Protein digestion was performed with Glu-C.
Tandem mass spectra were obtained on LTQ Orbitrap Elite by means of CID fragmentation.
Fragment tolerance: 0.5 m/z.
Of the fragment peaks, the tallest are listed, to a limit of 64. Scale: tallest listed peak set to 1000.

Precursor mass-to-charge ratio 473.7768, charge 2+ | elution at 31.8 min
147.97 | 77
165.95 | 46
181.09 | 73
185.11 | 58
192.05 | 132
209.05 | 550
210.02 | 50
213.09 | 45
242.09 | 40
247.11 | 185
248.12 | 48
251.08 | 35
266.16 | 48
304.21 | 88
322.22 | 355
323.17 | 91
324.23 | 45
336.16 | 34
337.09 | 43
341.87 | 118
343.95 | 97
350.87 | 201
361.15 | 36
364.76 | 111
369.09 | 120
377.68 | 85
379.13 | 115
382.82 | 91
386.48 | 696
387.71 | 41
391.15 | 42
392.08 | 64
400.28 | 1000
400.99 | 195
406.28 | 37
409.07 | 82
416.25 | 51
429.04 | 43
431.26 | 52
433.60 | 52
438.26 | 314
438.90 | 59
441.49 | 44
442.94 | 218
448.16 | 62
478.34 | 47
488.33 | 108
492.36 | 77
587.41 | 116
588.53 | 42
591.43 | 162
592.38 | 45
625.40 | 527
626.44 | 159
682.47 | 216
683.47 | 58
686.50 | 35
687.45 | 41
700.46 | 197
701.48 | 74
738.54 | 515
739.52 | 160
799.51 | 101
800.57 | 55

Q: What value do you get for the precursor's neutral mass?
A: With 1.00728 as the proton mass, (m/z − 1.00728) × 2 = 945.539 Da.

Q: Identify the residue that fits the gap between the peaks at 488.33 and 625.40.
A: The match is histidine (H): gap 137.07, residue mass 137.06.

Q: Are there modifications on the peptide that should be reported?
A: None to report.

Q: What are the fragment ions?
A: 147.97 -> y1 +E; 247.11 -> y2 +V; 488.33 -> y4 +KI; 625.40 -> y5 +H; 738.54 -> y6 +I; 438.26 -> y7++ +H; 209.05 -> b2 +AH; 322.22 -> b3 +I; 587.41 -> b5 +HK; 700.46 -> b6 +I; 350.87 -> b6++; 799.51 -> b7 +V; 400.28 -> b7++; 304.21 -> b3-H2O; 682.47 -> b6-H2O; 181.09 -> a2; 431.26 -> a4; 588.53 -> b5 isotope; 626.44 -> y5 isotope; 701.48 -> b6 isotope; 739.52 -> y6 isotope; 800.57 -> b7 isotope

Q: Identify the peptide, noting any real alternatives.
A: AHIHKIVE
Probability correct: 99%

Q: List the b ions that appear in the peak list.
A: b2, b3, b5, b6 and b7.

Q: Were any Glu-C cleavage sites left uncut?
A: No site was missed.